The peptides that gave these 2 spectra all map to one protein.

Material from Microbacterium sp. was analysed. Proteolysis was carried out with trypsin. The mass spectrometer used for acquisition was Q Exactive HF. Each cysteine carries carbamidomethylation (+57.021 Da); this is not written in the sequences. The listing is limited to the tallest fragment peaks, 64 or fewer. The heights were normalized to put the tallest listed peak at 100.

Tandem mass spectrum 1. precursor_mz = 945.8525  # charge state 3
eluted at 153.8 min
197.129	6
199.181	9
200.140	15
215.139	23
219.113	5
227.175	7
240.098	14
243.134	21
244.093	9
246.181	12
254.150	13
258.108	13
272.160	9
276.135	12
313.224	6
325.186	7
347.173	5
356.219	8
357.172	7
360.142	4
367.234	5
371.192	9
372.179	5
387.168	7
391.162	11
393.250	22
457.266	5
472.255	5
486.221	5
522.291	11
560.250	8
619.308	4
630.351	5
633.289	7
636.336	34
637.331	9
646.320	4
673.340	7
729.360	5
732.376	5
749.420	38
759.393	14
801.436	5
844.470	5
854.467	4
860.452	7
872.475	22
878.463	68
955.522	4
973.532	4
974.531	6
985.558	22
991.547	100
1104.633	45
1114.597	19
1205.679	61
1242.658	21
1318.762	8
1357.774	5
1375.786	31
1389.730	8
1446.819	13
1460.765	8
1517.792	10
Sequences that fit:
- AKLSTEELLEQFAGLTLIELNEFVK: secure, 99%
Peak labels: 246.18 y_2, 393.25 y_3, 197.13 y_3(2+), 522.29 y_4, 636.34 y_5, 749.42 y_6, 878.46 y_7, 991.55 y_8, 1104.63 y_9, 1205.68 y_10, 1318.76 y_11, 1375.79 y_12, 1446.82 y_13, 200.14 b_2, 313.22 b_3, 630.35 b_6, 759.39 b_7, 872.48 b_8, 985.56 b_9, 1114.60 b_10, 1242.66 b_11, 1389.73 b_12, 1460.77 b_13, 1517.79 b_14, 619.31 y_5-NH3, 860.45 y_7-H2O, 973.53 y_8-H2O, 1357.77 y_12-H2O, 371.19 b_7-H2O(2+), 854.47 b_8-H2O, 199.18 int LL-CO, 215.14 int LT, 219.11 int FA, 227.18 int LL, 240.10 int EQ-H2O, 243.13 int EL, 244.09 int NE, 254.15 int GLT-H2O, 258.11 int EQ, 272.16 int GLT, 276.14 int QF, 347.17 int QFA, 356.22 int ELL, 360.14 int TEE, 372.18 int EEL, 391.16 int NEF, 457.27 int TLIE, 486.22 int ELNE

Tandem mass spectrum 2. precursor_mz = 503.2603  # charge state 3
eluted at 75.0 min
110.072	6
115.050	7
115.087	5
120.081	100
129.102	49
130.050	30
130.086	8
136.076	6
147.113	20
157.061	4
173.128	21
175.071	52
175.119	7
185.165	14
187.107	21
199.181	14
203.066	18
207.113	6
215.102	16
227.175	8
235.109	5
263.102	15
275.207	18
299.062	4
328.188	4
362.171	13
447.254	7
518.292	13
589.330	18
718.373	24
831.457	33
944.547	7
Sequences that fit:
- DSFDVILEAAGDKK: secure, 99%
Peak labels: 147.11 y_1, 275.21 y_2, 447.25 y_4, 518.29 y_5, 589.33 y_6, 718.37 y_7, 831.46 y_8, 944.55 y_9, 203.07 b_2, 129.10 y_1-H2O, 130.09 y_1-NH3, 187.11 y_3-NH3(2+), 175.07 a_2, 199.18 int IL-CO, 207.11 int SF-CO, 215.10 int DV, 227.18 int IL, 235.11 int SF, 263.10 int FD, 328.19 int DVI, 362.17 int FDV, 120.08 imm(F)

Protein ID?
50S ribosomal protein L7/L12 (rplL, A0ACD4B4M9, Microbacterium maritypicum).

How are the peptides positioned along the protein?
AKLSTEELLEQFAGLTLIELNEFVK (2-26), DSFDVILEAAGDKK (59-72).

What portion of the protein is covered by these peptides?
Residues covered: 39; residues in the protein: 127; coverage: 31%.